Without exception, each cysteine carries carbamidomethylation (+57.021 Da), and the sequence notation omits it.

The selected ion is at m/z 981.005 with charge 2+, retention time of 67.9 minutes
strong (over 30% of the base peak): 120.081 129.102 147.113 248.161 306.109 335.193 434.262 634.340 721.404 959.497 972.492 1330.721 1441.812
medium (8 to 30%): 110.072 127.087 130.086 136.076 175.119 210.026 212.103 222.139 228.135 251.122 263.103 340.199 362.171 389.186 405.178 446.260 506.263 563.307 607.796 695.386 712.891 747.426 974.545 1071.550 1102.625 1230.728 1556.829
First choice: (carb)-DFVDPNKQNLIAEVSTK (prob. 0.99)
Mods: carbamylation on the N-terminus
Chemical formula: C85H137N23O30
Intensity explained: 71%
Backbone bonds with an ion: 11 of 16
Observed mass: 1959.995 Da
Stretches of unproven order: D1-F2, P5-Q8, N9-L10
Ions assigned: imm(F) at 120.081; y13++ at 721.404; b2 at 306.109; y3 at 335.193; y1-H2O at 129.102; y13 at 1441.812; y1 at 147.113; y6 at 634.340; y2 at 248.161; p-NH3++ at 972.492; y4 at 434.262; internal PNK at 340.199; internal NL at 228.135; y5 at 563.307; y7 at 747.426; internal PN at 212.103; y13-NH3++ at 712.891; internal FVD at 362.171; y9 at 974.545; y14 at 1556.829; b10++ at 607.796; internal PNKQNL at 695.386; y1-NH3 at 130.086; b3 at 405.178

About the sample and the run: Organism: Homo sapiens. Recorded for this sample: material: liver tissue; method: LC-MS/MS, Q Exactive HF. Acquired with HCD fragmentation.